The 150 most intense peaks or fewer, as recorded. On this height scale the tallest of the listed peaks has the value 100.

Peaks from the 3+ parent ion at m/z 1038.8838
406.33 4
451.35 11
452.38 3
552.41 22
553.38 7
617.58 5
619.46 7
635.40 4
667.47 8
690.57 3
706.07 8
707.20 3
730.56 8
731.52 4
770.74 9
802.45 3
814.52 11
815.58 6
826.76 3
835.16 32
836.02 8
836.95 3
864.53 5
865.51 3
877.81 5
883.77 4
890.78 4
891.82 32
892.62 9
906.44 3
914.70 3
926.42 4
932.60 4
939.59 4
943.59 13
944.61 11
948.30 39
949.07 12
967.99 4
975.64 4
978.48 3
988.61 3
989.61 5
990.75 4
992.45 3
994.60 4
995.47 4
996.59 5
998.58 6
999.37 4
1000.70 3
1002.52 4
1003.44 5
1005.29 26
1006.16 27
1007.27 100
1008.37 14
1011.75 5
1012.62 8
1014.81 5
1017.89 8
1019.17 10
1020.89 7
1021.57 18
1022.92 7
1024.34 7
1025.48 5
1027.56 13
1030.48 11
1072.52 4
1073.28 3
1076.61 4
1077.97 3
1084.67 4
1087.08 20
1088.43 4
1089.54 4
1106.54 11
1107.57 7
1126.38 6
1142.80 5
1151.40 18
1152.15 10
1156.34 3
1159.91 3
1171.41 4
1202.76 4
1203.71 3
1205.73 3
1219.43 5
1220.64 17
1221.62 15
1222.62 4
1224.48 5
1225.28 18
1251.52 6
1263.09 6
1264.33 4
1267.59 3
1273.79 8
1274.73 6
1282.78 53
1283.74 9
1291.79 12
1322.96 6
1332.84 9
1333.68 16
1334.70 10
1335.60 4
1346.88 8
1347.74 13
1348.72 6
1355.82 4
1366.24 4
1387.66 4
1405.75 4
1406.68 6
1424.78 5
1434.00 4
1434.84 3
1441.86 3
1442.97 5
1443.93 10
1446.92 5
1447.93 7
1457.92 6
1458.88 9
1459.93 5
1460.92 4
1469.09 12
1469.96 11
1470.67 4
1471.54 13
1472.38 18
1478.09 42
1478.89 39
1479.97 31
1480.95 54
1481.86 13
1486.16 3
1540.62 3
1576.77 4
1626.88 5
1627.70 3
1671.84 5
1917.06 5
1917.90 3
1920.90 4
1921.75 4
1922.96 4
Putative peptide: [TMTpro]-TQGSGENK[TMTpro]EEIINYEFDTK[TMTpro] - 99%
Molecular formula: C118[13C]21H219N27[15N]6O46
Calculated mass: 3113.6339 Da
Share of listed intensity explained: 25%
Backbone bonds with an ion: 13 of 18
Neutral mass: 3113.630 Da
Cleavage: one end was not made by the enzyme
Order not fixed by the main ion series: Q2-E6, F16-D17
Assignments: b1 406.33, y1 451.35, y1 M+1 452.38, y2 552.41, y2 M+1 553.38, b8++ 706.07, b9++ 770.74, y4 814.52, y4 M+1 815.58, b10++ 835.16, b6 864.53, b6 M+1 865.51, b11++ 891.82, y5 943.59, b12++ 948.30, b7 978.48, b13++ 1005.29, y6 1106.54, y6 M+1 1107.57, b15++ 1151.40, y7 1220.64, y7 M+1 1221.62, b18++ 1332.84, y8 1333.68, y8 M+1 1334.70, y9 1446.92

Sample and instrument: Species of origin: Homo sapiens. Conditions of this sample: strain: HEK293T; material: cultured cells; extract: AHA-labelled newly synthesized proteins, streptavidin enrichment. The protease used was trypsin. The mass spectrometer used was Orbitrap Fusion Lumos, with CID as the fragmentation method. Fragment m/z values are accurate only to about 0.5.